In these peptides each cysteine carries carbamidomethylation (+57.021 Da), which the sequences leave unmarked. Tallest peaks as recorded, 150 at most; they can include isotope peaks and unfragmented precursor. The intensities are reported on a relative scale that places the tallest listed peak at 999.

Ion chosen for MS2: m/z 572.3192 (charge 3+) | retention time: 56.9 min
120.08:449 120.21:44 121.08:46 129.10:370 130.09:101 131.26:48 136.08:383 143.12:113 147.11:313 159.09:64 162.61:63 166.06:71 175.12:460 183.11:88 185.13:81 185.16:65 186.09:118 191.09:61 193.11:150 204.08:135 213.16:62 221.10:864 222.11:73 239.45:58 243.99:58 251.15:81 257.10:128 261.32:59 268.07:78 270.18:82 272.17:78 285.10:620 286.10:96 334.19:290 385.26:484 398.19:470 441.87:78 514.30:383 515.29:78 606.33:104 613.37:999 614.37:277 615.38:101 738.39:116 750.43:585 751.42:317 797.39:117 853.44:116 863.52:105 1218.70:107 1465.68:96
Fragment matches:
175.12,y1+ +R
385.26,y3+ +PL
514.30,y4+ +E
613.37,y5+ +V
750.43,y6+ +H
863.52,y7+ +I
1218.70,y11+
285.10,b2+ +M[+15.9949]H
398.19,b3+ +L
334.19,b6++ +VGL
738.39,b7+ +A
221.10,b2-CH4SO+
257.10,a2+
185.13,internal LA
185.16,internal LV-CO
186.09,internal AN
213.16,internal LV
251.15,internal HL
270.18,internal LVG
222.11,b2-CH4SO+ 13C
286.10,b2+ 13C
614.37,y5+ 13C
Matches:
- M[+15.9949]HLVGLANIHVEPLR [confident]
Modifications: oxidation on M1
Matched intensity: 63%
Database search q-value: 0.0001
Neutral mass: 1713.936 Da
Order taken from the database: M1-H2, G5-L6, P13-L14

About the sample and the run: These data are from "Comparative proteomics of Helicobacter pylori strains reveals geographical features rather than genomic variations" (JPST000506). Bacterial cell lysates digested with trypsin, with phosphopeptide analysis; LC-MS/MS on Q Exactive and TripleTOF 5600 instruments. The sample: organism: Helicobacter pylori. For digestion, trypsin was used.